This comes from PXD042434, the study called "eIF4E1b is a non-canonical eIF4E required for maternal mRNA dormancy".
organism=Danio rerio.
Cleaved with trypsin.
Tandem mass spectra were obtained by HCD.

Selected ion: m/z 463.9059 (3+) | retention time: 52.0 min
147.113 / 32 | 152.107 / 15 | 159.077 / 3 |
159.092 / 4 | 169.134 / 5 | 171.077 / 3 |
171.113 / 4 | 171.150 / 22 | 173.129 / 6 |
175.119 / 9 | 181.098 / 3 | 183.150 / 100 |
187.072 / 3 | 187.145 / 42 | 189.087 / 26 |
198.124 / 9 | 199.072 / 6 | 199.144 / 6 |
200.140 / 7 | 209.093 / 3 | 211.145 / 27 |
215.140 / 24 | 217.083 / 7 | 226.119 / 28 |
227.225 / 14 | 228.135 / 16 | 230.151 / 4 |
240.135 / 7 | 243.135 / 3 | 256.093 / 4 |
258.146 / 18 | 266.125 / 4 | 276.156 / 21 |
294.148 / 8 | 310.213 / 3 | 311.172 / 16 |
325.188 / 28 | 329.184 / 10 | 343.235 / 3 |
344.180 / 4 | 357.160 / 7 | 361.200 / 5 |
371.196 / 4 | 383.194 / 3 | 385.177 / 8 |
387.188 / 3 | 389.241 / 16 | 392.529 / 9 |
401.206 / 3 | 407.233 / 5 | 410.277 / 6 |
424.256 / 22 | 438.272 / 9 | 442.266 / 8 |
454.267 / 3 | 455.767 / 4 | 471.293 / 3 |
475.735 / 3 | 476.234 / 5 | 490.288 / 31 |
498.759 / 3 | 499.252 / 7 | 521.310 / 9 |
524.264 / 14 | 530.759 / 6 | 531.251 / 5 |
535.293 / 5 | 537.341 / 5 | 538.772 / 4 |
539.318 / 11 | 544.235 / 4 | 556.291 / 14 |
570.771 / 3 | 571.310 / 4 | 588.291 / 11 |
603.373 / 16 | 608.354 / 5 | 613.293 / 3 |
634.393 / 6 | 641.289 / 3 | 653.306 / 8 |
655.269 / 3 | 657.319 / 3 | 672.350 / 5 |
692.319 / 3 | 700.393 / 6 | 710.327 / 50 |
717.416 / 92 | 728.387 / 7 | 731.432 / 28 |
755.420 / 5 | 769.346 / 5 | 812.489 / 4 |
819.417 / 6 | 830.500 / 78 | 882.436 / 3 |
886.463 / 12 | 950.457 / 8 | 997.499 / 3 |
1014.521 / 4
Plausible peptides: {"LTPQMFHQLM[Oxidation]K": "90%"}
Theoretical neutral mass: 1388.6945 Da
Share of listed intensity explained: 18%
Cleavages seen: 8 of 10
Source protein: Eukaryotic translation initiation factor 4 gamma 3 isoform X1 (eif4g3a, A0A8M3BDQ6)
Organism: Danio rerio
Observed mass: 1388.696 Da
Explained peaks:
- a2, 187.145
- y1, 147.113
- b2, 215.140
- y9-CH4SO++, 556.291
- y7-CH4SO, 886.463
- y9++, 588.291
- y9+++, 392.529
- y2, 294.148
- y7, 950.457
- y6, 819.417
- y3, 407.233
- y5, 672.350
- y6-CH4SO, 755.420
- y8-NH3++, 531.251
- y5-CH4SO, 608.354
- y4, 535.293
- y2-CH4SO, 230.151
- y8-CH4SO, 1014.521
- y4-CH4SO, 471.293
- b10-H2O++, 613.293
- y7++, 475.735
- y3-CH4SO, 343.235